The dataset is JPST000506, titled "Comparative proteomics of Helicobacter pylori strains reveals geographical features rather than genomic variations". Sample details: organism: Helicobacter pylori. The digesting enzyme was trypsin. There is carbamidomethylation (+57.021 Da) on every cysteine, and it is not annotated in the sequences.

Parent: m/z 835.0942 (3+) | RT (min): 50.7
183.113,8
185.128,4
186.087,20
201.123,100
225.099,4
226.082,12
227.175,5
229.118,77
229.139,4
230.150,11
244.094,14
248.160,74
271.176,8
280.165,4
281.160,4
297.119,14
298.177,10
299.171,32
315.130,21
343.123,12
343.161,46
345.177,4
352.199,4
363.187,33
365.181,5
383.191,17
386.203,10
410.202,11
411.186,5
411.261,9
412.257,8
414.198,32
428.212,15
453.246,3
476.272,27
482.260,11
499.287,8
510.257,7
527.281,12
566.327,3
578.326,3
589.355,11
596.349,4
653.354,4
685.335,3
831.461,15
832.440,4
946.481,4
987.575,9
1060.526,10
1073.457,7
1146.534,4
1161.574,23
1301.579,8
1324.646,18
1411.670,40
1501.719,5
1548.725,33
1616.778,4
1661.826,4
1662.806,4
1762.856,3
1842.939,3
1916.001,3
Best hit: VENALLTTIHSYTNDQNLLDTK 0.99
Calculated monoisotopic mass: 2502.2602 Da
Explained intensity: 82%
Bond coverage: 18 of 21
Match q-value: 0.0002
Order not fixed by the main ion series: V1-E2, L6-T7, T21-K22
Peak labels: 185.128 AL internal; 186.087 NA internal; 201.123 a2; 225.099 HS internal; 226.082 EN-18 internal; 227.175 LL internal; 229.118 b2; 230.150 y2-18; 244.094 EN internal; 248.160 y2; 297.119 ENA-18 internal; 299.171 NAL internal; 315.130 ENA internal; 343.161 b3; 345.177 y3-18; 352.199 y6^2; 363.187 y3; 386.203 a4; 412.257 NALL internal; 414.198 b4; 428.212 ENAL internal; 453.246 TTIH internal; 476.272 y4; 499.287 a5; 510.257 b5-17; 527.281 b5; 589.355 y5; 831.461 y7; 946.481 y8; 1060.526 y9; 1161.574 y10; 1324.646 y11; 1411.670 y12; 1548.725 y13; 1661.826 y14; 1662.806 y14 M+1; 1762.856 y15